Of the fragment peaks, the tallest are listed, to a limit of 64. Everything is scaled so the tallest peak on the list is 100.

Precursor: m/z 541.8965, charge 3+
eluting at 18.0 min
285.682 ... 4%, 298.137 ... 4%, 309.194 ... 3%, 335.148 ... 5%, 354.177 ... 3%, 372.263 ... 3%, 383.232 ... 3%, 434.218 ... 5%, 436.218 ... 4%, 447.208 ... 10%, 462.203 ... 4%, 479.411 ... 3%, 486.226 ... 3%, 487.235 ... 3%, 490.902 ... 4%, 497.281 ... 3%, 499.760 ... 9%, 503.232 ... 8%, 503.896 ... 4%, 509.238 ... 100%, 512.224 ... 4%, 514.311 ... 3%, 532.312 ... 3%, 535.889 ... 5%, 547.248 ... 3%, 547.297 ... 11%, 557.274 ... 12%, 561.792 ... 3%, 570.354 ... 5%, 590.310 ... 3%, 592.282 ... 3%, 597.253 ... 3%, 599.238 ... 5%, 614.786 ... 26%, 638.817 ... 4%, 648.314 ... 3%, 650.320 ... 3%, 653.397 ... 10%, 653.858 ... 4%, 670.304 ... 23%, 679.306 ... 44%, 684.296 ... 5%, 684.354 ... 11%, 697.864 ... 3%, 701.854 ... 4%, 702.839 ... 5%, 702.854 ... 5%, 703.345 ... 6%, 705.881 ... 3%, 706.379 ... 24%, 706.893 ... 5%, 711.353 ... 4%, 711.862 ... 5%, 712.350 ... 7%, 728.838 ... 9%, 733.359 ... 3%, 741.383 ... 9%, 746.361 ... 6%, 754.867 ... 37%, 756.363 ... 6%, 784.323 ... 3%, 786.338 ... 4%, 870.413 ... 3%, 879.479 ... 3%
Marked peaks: 298.137 (b3-H3PO4+); 335.148 (y2+); 434.218 (y3+); 486.226 (y12+++); 499.760 (y8++); 509.238 (precursor-H3PO4+++); 535.889 (precursor-H2O+++); 547.297 (y4+); 557.274 (y9++); 614.786 (y10++); 670.304 (y11-H2O++); 679.306 (y11++); 684.354 (y5+); 728.838 (y12++); 741.383 (y6+); 870.413 (y7+)
Best candidate: S(ph)VEDDKEGHLVC(cam)R
Estimated probability: 0.99
Alternatives: -
Mods: phosphorylation on S1 and carbamidomethylation on C12 | Elemental formula: C62H103N20O27PS | Mass error: -5.1 ppm | Bonds covered: 11 of 12 | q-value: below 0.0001 | Measured neutral mass: 1622.668 Da | Residues whose order the peaks leave open: C12-R13

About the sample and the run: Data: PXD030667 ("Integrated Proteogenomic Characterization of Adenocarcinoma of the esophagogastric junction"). Species: Homo sapiens. Digestion: trypsin. The mass spectrometer used for acquisition was autoflex.